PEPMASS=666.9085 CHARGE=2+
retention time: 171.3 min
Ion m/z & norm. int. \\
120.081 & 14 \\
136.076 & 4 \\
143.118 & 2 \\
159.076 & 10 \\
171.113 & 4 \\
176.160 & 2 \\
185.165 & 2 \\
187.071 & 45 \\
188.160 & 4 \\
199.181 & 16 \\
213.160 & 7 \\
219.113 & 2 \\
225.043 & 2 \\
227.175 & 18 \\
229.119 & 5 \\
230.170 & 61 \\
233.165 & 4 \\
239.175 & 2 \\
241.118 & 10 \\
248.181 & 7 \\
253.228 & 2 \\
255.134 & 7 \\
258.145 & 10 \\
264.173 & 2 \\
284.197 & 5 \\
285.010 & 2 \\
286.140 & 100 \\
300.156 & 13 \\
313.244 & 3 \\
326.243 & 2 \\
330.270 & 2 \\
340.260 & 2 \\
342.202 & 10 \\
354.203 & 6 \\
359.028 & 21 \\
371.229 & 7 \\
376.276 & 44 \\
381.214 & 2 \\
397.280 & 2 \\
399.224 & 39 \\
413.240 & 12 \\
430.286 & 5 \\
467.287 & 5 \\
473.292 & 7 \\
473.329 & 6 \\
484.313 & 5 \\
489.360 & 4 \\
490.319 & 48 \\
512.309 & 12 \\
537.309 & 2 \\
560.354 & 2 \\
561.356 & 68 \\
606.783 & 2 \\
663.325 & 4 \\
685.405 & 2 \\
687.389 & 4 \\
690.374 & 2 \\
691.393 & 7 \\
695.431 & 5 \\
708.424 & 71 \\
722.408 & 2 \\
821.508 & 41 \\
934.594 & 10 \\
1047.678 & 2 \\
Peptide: DAVLLLFANK(tmt) (firm, 99%)
Modifications: a TMT 6/10/11-plex tag on K10 | Molecular formula: C60[13C]4H106N13[15N]O16 | Calculated mass: 1331.8016 Da | Precursor mass error: +0.7 ppm | Share of listed intensity explained: 80% | Cleavages seen: 8 of 9 | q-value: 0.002 | Source protein: ADP-ribosylation factor 4 (ARF4, P18085) | Observed mass: 1331.802 Da | Residues whose order the peaks leave open: D1-A2
Matched peaks:
120.081  immonium F
143.118  internal-AV-CO
159.076  a2
171.113  internal-AV
185.165  internal-VL-CO
187.071  b2
199.181  internal-LL-CO
213.160  internal-VL
219.113  internal-FA
227.175  internal-LL
230.170  whole tag
258.145  a3
284.197  internal-AVL
286.140  b3
326.243  internal-VLL
340.260  internal-LLL
371.229  a4
376.276  y1
381.214  b4-H2O
397.280  internal-AVLL
399.224  b4
473.292  y2-NH3
484.313  a5
490.319  y2
512.309  b5
561.356  y3
691.393  y4-NH3
708.424  y4
821.508  y5
934.594  y6
1047.678  y7

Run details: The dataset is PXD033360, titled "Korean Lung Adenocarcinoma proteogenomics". Source organism: Homo sapiens. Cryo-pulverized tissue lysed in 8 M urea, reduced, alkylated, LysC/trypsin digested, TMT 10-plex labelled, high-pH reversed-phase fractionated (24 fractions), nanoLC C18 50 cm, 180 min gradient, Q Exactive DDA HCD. Conditions of this sample: material: lung tissue; clinical group: never-smoker lung adenocarcinoma without EGFR or ALK alteration; extract: tryptic peptides, high-pH reversed-phase fraction, global proteome; fraction: 10. Enzyme used for proteolysis: trypsin. MS/MS on Q Exactive, fragmentation by HCD.